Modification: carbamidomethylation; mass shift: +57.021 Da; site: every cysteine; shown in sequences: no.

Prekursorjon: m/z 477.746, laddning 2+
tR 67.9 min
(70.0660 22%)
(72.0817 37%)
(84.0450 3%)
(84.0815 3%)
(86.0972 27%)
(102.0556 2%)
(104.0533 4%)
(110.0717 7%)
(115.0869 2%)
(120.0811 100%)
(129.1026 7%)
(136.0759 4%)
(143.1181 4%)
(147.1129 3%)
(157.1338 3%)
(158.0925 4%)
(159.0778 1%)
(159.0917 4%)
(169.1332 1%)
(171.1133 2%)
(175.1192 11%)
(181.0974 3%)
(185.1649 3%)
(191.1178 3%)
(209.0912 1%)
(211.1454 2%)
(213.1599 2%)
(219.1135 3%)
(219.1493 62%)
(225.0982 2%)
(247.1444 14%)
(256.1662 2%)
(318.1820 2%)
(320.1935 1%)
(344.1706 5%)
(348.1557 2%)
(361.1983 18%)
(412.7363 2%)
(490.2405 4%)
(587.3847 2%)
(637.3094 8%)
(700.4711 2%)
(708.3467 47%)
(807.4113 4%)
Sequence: FVAFEWR
Estimated confidence: secure
Modified residues: none
Formula: C48H63N11O10
Theoretical neutral mass: 953.4759 Da
Matched intensity: 76%
Bonds covered: 6 of 6
From protein: tRNA (guanine-N(7)-)-methyltransferase (trmB, Q1D096)
Residues: 58-64
Taxon: Myxococcus xanthus
Peak annotations:
* 72.0817 = V immonium
* 84.0450 = E-H2O immonium
* 102.0556 = E immonium
* 120.0811 = F immonium
* 143.1181 = internal VA-CO
* 158.0925 = y1-NH3
* 159.0917 = W immonium
* 171.1133 = internal VA
* 175.1192 = y1
* 191.1178 = internal AF-CO
* 219.1135 = internal AF
* 219.1493 = a2
* 247.1444 = b2
* 318.1820 = b3
* 344.1706 = y2-NH3
* 348.1557 = internal AFE
* 361.1983 = y2
* 490.2405 = y3
* 637.3094 = y4
* 708.3467 = y5
* 807.4113 = y6

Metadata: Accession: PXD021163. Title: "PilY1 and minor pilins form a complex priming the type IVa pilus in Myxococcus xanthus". Taxon: Myxococcus xanthus DK 1622. Conditions of this sample: strain: DK1622 derivative. Enzyme: trypsin. Instrument = Q Exactive.